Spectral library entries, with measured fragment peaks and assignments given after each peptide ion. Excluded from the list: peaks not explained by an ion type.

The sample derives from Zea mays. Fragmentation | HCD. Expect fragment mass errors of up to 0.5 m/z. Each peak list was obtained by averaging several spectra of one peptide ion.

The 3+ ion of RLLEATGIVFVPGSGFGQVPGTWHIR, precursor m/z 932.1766
BEGIN PEAKS
[866.6] 999 y7
[953.6] 546 b9
[1199.8] 538 b11
[798.8] 515 y15²⁺
[1595.9] 450 y15
[1100.8] 448 b10
[854.6] 427 b8
[954.7] 399 b9 isotope
[1171.8] 388 a11
[741.5] 296 b7
[1150.6] 220 y10
[1151.6] 200 y10 isotope
[1072.7] 196 a10
[477.5] 184 b9²⁺
[925.6] 181 a9
[935.6] 171 b9-H2O
[175.2] 169 y1
[742.6] 165 b7 isotope
[965.6] 161 y8
[425.3] 139 y3
[936.6] 113 b9-H2O isotope
[1093.6] 112 y9
END PEAKS
Estimated probability: 0.99